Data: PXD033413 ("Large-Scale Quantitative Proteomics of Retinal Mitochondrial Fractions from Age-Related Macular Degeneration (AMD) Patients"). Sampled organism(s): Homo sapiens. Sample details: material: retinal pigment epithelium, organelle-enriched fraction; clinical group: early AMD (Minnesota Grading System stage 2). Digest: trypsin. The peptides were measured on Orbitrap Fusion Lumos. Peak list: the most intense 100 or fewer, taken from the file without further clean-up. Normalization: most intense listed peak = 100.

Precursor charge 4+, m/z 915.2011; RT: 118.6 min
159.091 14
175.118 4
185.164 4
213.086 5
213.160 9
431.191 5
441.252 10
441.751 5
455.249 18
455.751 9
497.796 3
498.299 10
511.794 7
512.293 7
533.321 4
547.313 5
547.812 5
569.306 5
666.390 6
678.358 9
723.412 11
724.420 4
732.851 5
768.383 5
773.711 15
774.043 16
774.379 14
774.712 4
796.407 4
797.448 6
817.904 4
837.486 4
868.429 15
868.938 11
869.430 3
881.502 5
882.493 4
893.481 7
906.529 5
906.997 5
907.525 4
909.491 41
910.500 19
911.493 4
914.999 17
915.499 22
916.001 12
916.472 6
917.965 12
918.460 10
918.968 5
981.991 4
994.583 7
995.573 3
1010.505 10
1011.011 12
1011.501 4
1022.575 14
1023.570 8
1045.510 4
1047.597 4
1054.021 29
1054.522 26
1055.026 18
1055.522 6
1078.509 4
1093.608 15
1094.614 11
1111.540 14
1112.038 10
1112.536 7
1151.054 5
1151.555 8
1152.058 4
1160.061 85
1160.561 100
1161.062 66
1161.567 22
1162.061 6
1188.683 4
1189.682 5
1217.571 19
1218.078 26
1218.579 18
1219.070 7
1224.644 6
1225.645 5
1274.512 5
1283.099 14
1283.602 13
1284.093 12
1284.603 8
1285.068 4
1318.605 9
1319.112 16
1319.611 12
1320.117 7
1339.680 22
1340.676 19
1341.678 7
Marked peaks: 175.118 y1 | 678.358 y5 | 1078.509 y8 | 732.851 y12²⁺ | 817.904 y14²⁺ | 868.429 y15²⁺ | 917.965 y16²⁺ | 981.991 y17²⁺ | 1010.505 y18²⁺ | 1054.021 y19²⁺ | 1111.540 y20²⁺ | 1160.061 y21²⁺ | 773.711 y21³⁺ | 1217.571 y22²⁺ | 1283.099 y23²⁺ | 1318.605 y24²⁺ | 498.299 b4 | 666.390 b6 | 723.412 b7 | 909.491 b8 | 455.249 b8²⁺ | 1022.575 b9 | 511.794 b9²⁺ | 1093.608 b10 | 547.313 b10²⁺ | 1224.644 b11 | 1339.680 b12 | 1045.510 y19-NH3²⁺ | 1151.054 y21-H2O²⁺ | 1151.555 y21-NH3²⁺ | 881.502 a8 | 994.583 a9 | 213.086 internal DP | 431.191 internal LAMD | 159.091 immonium W | 455.751 b8²⁺ M+1 | 512.293 b9²⁺ M+1 | 547.812 b10²⁺ M+1 | 724.420 b7 M+1 | 774.043 y21³⁺ M+1 | 774.379 y21³⁺ M+2 | 774.712 y21³⁺ M+3 | 868.938 y15²⁺ M+1 | 910.500 b8 M+1 | 918.460 y16²⁺ M+1 | 918.968 y16²⁺ M+2 | 1011.011 y18²⁺ M+1 | 1023.570 b9 M+1 | 1054.522 y19²⁺ M+1 | 1055.026 y19²⁺ M+2 | 1055.522 y19²⁺ M+3 | 1094.614 b10 M+1 | 1112.038 y20²⁺ M+1 | 1112.536 y20²⁺ M+2 | 1152.058 y21-NH3²⁺ M+1 | 1160.561 y21²⁺ M+1 | 1161.062 y21²⁺ M+2 | 1161.567 y21²⁺ M+3 | 1218.078 y22²⁺ M+1 | 1218.579 y22²⁺ M+2 | 1225.645 b11 M+1 | 1283.602 y23²⁺ M+1 | 1284.093 y23²⁺ M+2 | 1284.603 y23²⁺ M+3 | 1319.112 y24²⁺ M+1 | 1319.611 y24²⁺ M+2 | 1320.117 y24²⁺ M+3 | 1340.676 b12 M+1 | 1341.678 b12 M+2
Ranking:
1) ILRDPAGWLAMDPDSGQVTAVGTLDREDEQFVR | high, 99%
Mods: none
Theoretical neutral mass: 3656.7893 Da
Mass error: -3.8 ppm
Bond coverage: 19 of 32
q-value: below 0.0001
Protein: Cadherin-3 (CDH3, P22223)
Location: 478-510
Taxon: Homo sapiens
Observed mass: 3656.775 Da
Stretches of unproven order: I1-D4, P5-A6, A20-V21, G22-D25, R26-D28, E29-V32